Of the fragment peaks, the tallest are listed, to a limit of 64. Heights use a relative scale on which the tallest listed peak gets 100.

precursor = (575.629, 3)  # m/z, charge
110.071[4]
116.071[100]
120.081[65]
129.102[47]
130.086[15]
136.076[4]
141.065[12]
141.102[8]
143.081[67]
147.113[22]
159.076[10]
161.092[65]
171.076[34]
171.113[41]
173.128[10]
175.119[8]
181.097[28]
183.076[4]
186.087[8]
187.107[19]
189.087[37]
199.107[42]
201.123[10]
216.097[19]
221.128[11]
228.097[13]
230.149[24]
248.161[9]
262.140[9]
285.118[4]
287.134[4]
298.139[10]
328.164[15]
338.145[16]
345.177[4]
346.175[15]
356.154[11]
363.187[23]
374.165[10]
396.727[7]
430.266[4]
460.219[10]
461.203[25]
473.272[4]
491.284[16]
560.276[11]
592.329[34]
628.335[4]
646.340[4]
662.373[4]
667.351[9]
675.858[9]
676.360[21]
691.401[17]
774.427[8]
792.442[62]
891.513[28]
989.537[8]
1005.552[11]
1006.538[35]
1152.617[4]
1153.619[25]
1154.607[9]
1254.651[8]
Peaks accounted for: 120.08 F immonium, 129.10 y1-H2O, 130.09 y1-NH3, 141.07 internal TG-H2O, 147.11 y1, 159.08 internal TG, 161.09 a2, 171.08 b2-H2O, 171.11 internal PT-CO, 173.13 internal VT-CO, 181.10 internal PT-H2O, 186.09 internal GGA, 189.09 b2, 199.11 internal PT, 201.12 internal VT, 216.10 internal TGG, 228.10 b3-H2O, 230.15 internal TK, 262.14 y2, 285.12 b4-H2O, 287.13 internal TGGA, 345.18 y3-H2O, 346.18 a5, 356.15 b5-H2O, 363.19 y3, 374.17 b5, 396.73 y7++, 430.27 internal TVTK, 461.20 internal PTFN[+0.9840], 473.27 y4-H2O, 491.28 y4, 592.33 y5, 667.35 y12-H2O++, 676.36 y12++, 691.40 y6, 774.43 y7-H2O, 792.44 y7, 891.51 y8, 1006.54 y9, 1153.62 y10, 1254.65 y11
Proposed sequence: STGGAPTFN[+0.9840]VTVTKTDK
Match confidence: 0.99
Other contenders: none close
Mods: deamidation on N9
Elemental formula: C74H121N19O28
Monoisotopic mass: 1723.8628 Da
Matched intensity: 72%
Backbone bonds with an ion: 13 of 16
Source protein: Profilin-1 (PFN1, P07737)
Location: 92-108
Species: Homo sapiens

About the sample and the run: The sample originates from Homo sapiens. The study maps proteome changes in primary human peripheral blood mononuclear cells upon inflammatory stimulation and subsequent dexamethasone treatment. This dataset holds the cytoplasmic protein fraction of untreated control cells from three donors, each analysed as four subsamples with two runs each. For digestion, trypsin was used. How were the ions fragmented? By HCD.